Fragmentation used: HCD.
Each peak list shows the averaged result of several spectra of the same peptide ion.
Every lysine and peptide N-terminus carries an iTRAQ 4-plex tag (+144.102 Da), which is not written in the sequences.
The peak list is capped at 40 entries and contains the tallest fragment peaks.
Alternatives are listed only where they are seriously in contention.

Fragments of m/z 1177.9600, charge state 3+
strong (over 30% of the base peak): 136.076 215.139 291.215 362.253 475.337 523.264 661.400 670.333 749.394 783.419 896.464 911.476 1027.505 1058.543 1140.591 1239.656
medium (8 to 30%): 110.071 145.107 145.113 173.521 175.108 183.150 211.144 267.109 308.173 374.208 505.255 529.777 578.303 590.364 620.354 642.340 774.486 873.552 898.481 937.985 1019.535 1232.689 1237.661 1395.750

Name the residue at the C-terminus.
K, that is, lysine.

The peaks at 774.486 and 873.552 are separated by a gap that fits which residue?
They sit 99.066 apart, and that matches valine (V) (residue mass 99.068).

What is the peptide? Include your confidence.
YSQFIQFPIYLLHENVYTEEVLADIAK 99%

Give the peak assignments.
  110.071 Imm-H
  136.076 Imm-Y
  145.107 cleaved tag
  183.150 internal PI-CO
  211.144 internal PI
  267.109 internal HE
  291.215 y1
  308.173 b1
  362.253 y2
  374.208 internal PIY
  475.337 y3
  505.255 b3-H2O
  523.264 b3
  590.364 y4
  642.340 a4
  661.400 y5
  670.333 b4
  774.486 y6
  783.419 b5
  873.552 y7
  911.476 b6
  937.985 y15²⁺
  1019.535 b15²⁺
  1058.543 b7
  1232.689 y10
  1237.661 y20²⁺
  1395.750 y11

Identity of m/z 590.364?
The annotation at m/z 590.364 is y4, which stands for the last 4 residues (DIAK), charge 1+.

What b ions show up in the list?
b1, b3, b4, b5, b6, b7 and b15.

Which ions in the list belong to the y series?
y1, y2, y3, y4, y5, y6, y7, y10, y11, y15 and y20.